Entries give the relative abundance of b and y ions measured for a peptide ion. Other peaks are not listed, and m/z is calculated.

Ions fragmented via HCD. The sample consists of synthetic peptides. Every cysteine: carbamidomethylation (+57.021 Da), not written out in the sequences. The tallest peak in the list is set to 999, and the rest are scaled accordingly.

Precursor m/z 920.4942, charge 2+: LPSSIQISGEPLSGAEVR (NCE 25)
274.187 , 71 (y2+) | 385.208 , 143 (b4+) | 498.292 , 214 (b5+) | 531.289 , 71 (y5+) | 618.321 , 143 (y6+) | 626.351 , 357 (b6+) | 739.435 , 357 (b7+) | 826.467 , 143 (b8+) | 828.457 , 714 (y8+) | 863.952 , 428 (y17++) |
957.500 , 71 (y9+) | 1012.531 , 285 (b10+) | 1014.521 , 428 (y10+) | 1101.553 , 999 (y11+) | 1214.638 , 428 (y12+) | 1342.696 , 571 (y13+) | 1455.780 , 71 (y14+) | 1629.844 , 71 (y16+)

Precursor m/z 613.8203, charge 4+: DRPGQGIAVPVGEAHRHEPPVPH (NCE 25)
156.077 , 30 (y1+) | 253.130 , 80 (y2+) | 306.148 , 20 (b6++) | 362.690 , 80 (b7++) | 398.209 , 240 (b8++) | 447.743 , 130 (b9++) | 496.270 , 20 (b10++) | 520.267 , 539 (y14+++) | 546.303 , 70 (y5+) | 553.286 , 60 (y9++) |
576.969 , 30 (y16+++) | 611.290 , 70 (b6+) | 636.326 , 20 (b18+++) | 681.837 , 80 (y12++) | 724.374 , 70 (b7+) | 731.371 , 40 (y13++) | 734.051 , 30 (b21+++) | 779.897 , 999 (y14++) | 795.411 , 270 (b8+) | 829.432 , 50 (y15++) |
864.950 , 100 (y16++) | 894.479 , 190 (b9+)

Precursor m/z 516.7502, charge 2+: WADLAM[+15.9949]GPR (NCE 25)
175.119 , 10 (y1+) | 258.124 , 330 (b2+) | 272.172 , 20 (y2+) | 329.193 , 110 (y3+) | 373.151 , 170 (b3+) | 388.192 , 10 (y7++) | 476.229 , 240 (y4+) | 486.235 , 40 (b4+) | 547.266 , 400 (y5+) | 557.272 , 30 (b5+) |
660.350 , 230 (y6+) | 704.307 , 20 (b6+) | 775.377 , 999 (y7+) | 846.414 , 470 (y8+)

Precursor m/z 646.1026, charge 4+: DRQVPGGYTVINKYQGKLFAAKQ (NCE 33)
147.076 , 809 (y1+) | 272.135 , 70 (b2+) | 275.171 , 370 (y2+) | 298.661 , 30 (b5++) | 327.172 , 30 (b6++) | 339.203 , 50 (y6++) | 346.208 , 160 (y3+) | 355.683 , 180 (b7++) | 400.194 , 260 (b3+) | 403.250 , 50 (y7++) |
417.246 , 200 (y4+) | 431.761 , 10 (y8++) | 437.214 , 150 (b8++) | 465.930 , 30 (y12+++) | 487.738 , 280 (b9++) | 495.790 , 10 (y9++) | 499.262 , 999 (b4+) | 503.624 , 80 (y13+++) | 536.647 , 40 (y14+++) | 537.272 , 20 (b10++) |
564.314 , 230 (y5+) | 570.330 , 90 (y15+++) | 573.965 , 10 (b15+++) | 577.322 , 60 (y10++) | 641.369 , 90 (y11++) | 653.337 , 160 (b6+) | 673.365 , 50 (b18+++) | 677.398 , 150 (y6+) | 695.049 , 40 (y19+++) | 698.391 , 270 (y12++) |
710.358 , 739 (b7+) | 754.933 , 380 (y13++) | 804.467 , 190 (y14++) | 812.445 , 40 (b22+++) | 854.991 , 150 (y15++) | 860.444 , 40 (b15++) | 862.515 , 90 (y8+) | 873.421 , 340 (b8+) | 936.523 , 20 (y16++) | 953.003 , 30 (b17++) |
965.033 , 20 (y17++) | 974.469 , 190 (b9+) | 990.573 , 50 (y9+) | 993.544 , 40 (y18++) | 1009.545 , 20 (b18++) | 1073.537 , 130 (b10+) | 1153.636 , 80 (y10+) | 1155.634 , 20 (y21++) | 1186.621 , 30 (b11+) | 1281.731 , 20 (y11+) |
1300.664 , 20 (b12+) | 1395.774 , 10 (y12+)

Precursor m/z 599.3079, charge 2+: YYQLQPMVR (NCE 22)
175.119 , 100 (y1+) | 327.134 , 320 (b2+) | 436.245 , 290 (y7++) | 455.193 , 529 (b3+) | 502.281 , 999 (y4+) | 517.776 , 130 (y8++) | 568.277 , 220 (b4+) | 630.339 , 450 (y5+) | 696.335 , 260 (b5+) | 743.423 , 559 (y6+) |
871.482 , 639 (y7+) | 1023.497 , 50 (b8+) | 1034.545 , 50 (y8+)

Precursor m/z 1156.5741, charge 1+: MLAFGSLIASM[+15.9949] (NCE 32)
166.053 , 500 (y1+) | 245.132 , 583 (b2+) | 253.085 , 759 (y2+) | 316.169 , 999 (b3+) | 324.122 , 728 (y3+) | 437.206 , 395 (y4+) | 550.291 , 219 (y5+) | 607.291 , 677 (b6+) | 720.375 , 884 (b7+) | 833.459 , 302 (b8+) |
904.496 , 239 (b9+)